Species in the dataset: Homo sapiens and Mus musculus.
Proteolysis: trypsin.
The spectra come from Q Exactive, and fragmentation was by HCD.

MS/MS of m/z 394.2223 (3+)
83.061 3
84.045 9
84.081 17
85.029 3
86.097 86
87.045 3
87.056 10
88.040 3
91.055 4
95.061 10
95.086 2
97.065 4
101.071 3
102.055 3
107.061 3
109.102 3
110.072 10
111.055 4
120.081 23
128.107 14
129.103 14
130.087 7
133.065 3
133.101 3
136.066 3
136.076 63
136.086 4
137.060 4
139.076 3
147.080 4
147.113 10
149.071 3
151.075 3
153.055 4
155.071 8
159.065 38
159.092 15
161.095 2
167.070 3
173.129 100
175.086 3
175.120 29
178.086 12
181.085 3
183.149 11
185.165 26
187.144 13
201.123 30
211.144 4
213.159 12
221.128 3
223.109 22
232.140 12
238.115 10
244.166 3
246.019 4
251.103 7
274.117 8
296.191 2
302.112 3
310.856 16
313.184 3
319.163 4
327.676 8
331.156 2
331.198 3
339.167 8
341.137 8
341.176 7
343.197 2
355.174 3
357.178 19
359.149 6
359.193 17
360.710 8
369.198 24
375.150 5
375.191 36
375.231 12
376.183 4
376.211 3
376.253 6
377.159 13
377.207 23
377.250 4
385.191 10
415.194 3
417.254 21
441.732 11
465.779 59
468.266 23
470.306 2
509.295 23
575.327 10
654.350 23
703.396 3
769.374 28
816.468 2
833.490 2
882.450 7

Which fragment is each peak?
175.12,y1
296.19,y4²⁺
360.71,y5²⁺
833.49,y6
417.25,y6²⁺
465.78,y7²⁺
310.86,y7³⁺
509.30,y8²⁺
251.10,b2
703.40,y5-NH3
816.47,y6-NH3
223.11,a2
84.05,Imm-E-H2O
86.10,Imm-L/I
102.06,Imm-E
120.08,Imm-F
136.08,Imm-Y

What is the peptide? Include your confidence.
1. YSPLEFLRR	confident, 99%